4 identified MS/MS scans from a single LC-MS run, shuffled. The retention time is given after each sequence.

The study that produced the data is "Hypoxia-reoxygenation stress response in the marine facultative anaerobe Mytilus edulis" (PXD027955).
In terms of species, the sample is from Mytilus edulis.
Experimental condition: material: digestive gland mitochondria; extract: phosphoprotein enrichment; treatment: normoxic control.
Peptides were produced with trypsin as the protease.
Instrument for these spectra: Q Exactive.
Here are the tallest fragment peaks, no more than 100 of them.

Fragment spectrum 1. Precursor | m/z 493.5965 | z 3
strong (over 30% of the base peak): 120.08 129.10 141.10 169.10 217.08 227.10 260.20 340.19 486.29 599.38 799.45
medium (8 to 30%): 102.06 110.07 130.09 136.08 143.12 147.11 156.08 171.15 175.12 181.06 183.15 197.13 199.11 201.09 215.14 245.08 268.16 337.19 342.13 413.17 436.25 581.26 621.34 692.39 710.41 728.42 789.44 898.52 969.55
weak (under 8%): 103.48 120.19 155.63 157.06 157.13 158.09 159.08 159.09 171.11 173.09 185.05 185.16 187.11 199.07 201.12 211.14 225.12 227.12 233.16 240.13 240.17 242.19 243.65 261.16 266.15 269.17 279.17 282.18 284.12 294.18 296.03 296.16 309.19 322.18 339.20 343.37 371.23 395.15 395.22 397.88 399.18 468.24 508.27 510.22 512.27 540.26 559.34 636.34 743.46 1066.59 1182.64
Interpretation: DEPAPAVAELPEIK, 99%
Peaks accounted for:
147.11 → y1
260.20 → y2
486.29 → y4
243.65 → y4^2
599.38 → y5
728.42 → y6
799.45 → y7
898.52 → y8
245.08 → b2
342.13 → b3
413.17 → b4
510.22 → b5
581.26 → b6
129.10 → y1-H2O
130.09 → y1-NH3
242.19 → y2-H2O
371.23 → y3-H2O
710.41 → y6-H2O
395.15 → b4-H2O
217.08 → a2
240.13 → int(APA)
266.15 → int(PAP)
268.16 → int(PAV)
337.19 → int(PAPA)
339.20 → int(APAV)
340.19 → int(ELP)
436.25 → int(PAPAV)
102.06 → E immonium
Retention time: 96.5 min

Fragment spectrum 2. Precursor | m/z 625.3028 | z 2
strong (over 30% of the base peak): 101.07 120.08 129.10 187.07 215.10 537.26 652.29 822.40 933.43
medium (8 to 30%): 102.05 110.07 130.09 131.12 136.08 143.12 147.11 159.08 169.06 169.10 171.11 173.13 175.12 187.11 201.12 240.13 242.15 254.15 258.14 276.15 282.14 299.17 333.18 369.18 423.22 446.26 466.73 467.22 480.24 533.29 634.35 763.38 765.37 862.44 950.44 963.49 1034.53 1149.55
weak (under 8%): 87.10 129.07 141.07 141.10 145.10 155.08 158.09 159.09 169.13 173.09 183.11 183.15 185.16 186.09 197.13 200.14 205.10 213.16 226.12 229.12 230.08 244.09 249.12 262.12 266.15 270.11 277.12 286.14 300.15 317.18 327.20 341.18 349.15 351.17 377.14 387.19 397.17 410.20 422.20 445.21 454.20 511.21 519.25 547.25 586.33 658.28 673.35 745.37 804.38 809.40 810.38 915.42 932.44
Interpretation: EGLQGLDGGFEK, 99%
Peaks accounted for:
147.11 → y1
276.15 → y2
423.22 → y3
480.24 → y4
537.26 → y5
652.29 → y6
765.37 → y7
822.40 → y8
187.07 → b2
300.15 → b3
129.10 → y1-H2O
130.09 → y1-NH3
258.14 → y2-H2O
519.25 → y5-H2O
804.38 → y8-H2O
932.44 → y9-H2O
933.43 → y9-NH3
466.73 → y9-H2O^2
169.06 → b2-H2O
282.14 → b3-H2O
410.20 → b4-H2O
467.22 → b5-H2O
102.05 → a1
159.08 → a2
143.12 → int(GL-CO)
158.09 → int(QG-CO)
171.11 → int(GL)
186.09 → int(QG)
201.12 → int(LD-CO)
205.10 → int(GF)
229.12 → int(LD)
230.08 → int(DGG)
242.15 → int(LQ)
249.12 → int(FE-CO)
262.12 → int(GGF)
277.12 → int(FE)
286.14 → int(GLD)
299.17 → int(GLQ)
377.14 → int(DGGF)
101.07 → Q immonium
120.08 → F immonium
Retention time: 81.2 min

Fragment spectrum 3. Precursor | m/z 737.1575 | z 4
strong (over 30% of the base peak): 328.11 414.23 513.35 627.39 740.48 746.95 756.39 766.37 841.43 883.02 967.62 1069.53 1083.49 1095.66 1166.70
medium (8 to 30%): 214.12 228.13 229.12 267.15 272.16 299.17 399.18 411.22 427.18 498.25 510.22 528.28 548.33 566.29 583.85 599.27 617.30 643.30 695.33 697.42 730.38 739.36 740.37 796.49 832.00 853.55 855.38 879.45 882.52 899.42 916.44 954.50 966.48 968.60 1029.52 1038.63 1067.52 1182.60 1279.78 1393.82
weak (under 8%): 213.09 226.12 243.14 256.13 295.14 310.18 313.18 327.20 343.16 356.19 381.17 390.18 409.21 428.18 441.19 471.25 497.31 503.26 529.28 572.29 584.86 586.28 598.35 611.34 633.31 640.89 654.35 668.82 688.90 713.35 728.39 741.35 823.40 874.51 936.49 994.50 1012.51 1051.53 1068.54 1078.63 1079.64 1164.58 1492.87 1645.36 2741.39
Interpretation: DINKN(+0.98)GIPDDVTAVVNLAGANILNPLKR, 98%
Peaks accounted for:
513.35 → y4
627.39 → y5
740.48 → y6
853.55 → y7
967.62 → y8
1038.63 → y9
1095.66 → y10
548.33 → y10^2
1166.70 → y11
583.85 → y11^2
1279.78 → y12
1393.82 → y13
697.42 → y13^2
1492.87 → y14
746.95 → y14^2
796.49 → y15^2
832.00 → y16^2
882.52 → y17^2
229.12 → b2
343.16 → b3
471.25 → b4
586.28 → b5
643.30 → b6
756.39 → b7
1083.49 → b10
1078.63 → y10-NH3
688.90 → y13-NH3^2
739.36 → b7-NH3
633.31 → b12-H2O^2
668.82 → b13-H2O^2
728.39 → a7
213.09 → int(PD)
214.12 → int(VN)
228.13 → int(IN)
243.14 → int(NK)
272.16 → int(VTA)
299.17 → int(NLA)
313.18 → int(VVN)
327.20 → int(VNL)
328.11 → int(PDD)
356.19 → int(NLAG)
414.23 → int(KN(+0.98)GI)
427.18 → int(PDDV)
599.27 → int(PDDVTA)
883.02 → y17^2 13C
1079.64 → y10-NH3 13C
Retention time: 148.0 min

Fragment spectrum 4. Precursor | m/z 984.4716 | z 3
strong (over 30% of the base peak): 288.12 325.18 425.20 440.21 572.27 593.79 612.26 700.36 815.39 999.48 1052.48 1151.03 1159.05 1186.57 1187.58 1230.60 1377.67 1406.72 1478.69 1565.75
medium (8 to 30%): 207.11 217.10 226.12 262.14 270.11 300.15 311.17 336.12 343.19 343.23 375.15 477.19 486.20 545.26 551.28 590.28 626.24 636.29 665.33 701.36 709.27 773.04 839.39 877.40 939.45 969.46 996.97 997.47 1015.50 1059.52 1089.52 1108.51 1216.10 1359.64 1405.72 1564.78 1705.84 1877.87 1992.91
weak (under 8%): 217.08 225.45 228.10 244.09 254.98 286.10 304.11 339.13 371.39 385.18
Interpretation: FSTGELPVQDGDNLTFSQTVDKFYDK, 99%
Peaks accounted for:
262.14 → y2
425.20 → y3
572.27 → y4
700.36 → y5
815.39 → y6
1015.50 → y8
1230.60 → y10
1377.67 → y11
1478.69 → y12
1705.84 → y14
1877.87 → y16
939.45 → y16^2
1992.91 → y17
996.97 → y17^2
1159.05 → y20^2
1359.64 → y11-H2O
1052.48 → y18-NH3^2
217.10 → b2-H2O
207.11 → a2
244.09 → int(QD)
270.11 → int(TGE-H2O)
288.12 → int(TGE)
300.15 → int(GEL)
325.18 → int(PVQ)
343.19 → int(VDK)
440.21 → int(PVQD)
612.26 → int(PVQDGD)
997.47 → y17^2 13C
Retention time: 120.6 min